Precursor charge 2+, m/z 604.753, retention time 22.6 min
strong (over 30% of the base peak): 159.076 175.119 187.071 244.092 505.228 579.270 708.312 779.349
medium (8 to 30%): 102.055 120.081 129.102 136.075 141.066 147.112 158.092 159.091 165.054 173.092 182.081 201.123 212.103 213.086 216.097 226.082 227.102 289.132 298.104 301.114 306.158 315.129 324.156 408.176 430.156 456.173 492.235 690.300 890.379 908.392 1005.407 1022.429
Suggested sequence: DANEAESWMR (confidence 99%)
Cleavages seen: 8 of 9
Organism: Homo sapiens
Order not fixed by the main ion series: D1-A2
Peak annotations:
- Imm-E, 102.055
- y1-17, 158.092
- a2, 159.076
- Imm-W, 159.091
- y1, 175.119
- b2, 187.071
- NE-28 internal, 216.097
- NE-18 internal, 226.082
- NE internal, 244.092
- y2-17, 289.132
- b3, 301.114
- y2, 306.158
- ANE internal, 315.129
- b4, 430.156
- y3, 492.235
- y4, 579.270
- y5-18, 690.300
- y5, 708.312
- y6, 779.349
- y7-18, 890.379
- y7, 908.392
- y8-17, 1005.407
- y8, 1022.429

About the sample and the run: The sample analysed here came from Homo sapiens. Recorded for this sample: run type: fraction series; material: post-mortem brain tissue; clinical group: dementia; fraction: ERLIC fraction 11. MS/MS fragmentation: HCD.